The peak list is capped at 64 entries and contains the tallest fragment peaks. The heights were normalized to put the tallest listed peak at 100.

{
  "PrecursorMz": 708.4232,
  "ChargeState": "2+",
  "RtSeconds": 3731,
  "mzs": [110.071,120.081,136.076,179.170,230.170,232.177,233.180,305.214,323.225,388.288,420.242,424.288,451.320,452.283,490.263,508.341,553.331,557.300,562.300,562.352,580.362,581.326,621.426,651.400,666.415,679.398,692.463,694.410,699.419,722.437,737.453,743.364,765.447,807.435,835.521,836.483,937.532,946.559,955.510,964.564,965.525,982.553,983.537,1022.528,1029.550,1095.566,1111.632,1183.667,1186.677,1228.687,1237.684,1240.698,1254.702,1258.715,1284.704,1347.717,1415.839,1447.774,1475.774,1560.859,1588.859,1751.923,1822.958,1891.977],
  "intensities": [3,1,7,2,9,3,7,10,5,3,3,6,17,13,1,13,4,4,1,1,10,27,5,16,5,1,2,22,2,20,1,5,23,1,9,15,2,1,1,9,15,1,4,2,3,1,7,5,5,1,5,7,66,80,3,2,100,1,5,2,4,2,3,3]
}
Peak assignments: 120.08: imm(F) | 305.21: intact tag | 424.29: a1 | 451.32: y1 | 452.28: b1 | 553.33: a2 | 562.35: y2-H2O | 580.36: y2 | 581.33: b2 | 651.40: y3 | 666.42: a3 | 694.41: b3 | 699.42: p-H2O²⁺ | 722.44: y4 | 737.45: a4 | 765.45: b4 | 835.52: y5 | 836.48: b5 | 937.53: a6 | 946.56: y6-H2O | 964.56: y6 | 965.53: b6 | 1415.84: p
Best candidate: (tmtpro)-FEIAAEK(tmtpro) 0.99
Modified residues: a TMTpro tag on the N-terminus and a TMTpro tag on K7; Theoretical neutral mass: 1414.8317 Da; Measured neutral mass: 1414.832 Da

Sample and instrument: Organism: Rattus norvegicus. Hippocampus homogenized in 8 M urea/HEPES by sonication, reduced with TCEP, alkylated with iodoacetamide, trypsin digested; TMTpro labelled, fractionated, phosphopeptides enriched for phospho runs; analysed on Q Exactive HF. Conditions of this sample: material: hippocampus; time: aged (70 weeks old at start); tmt mix: ethanol gavage and water gavage rats; fraction: 4. The sample was digested using trypsin. MS used: Q Exactive HF.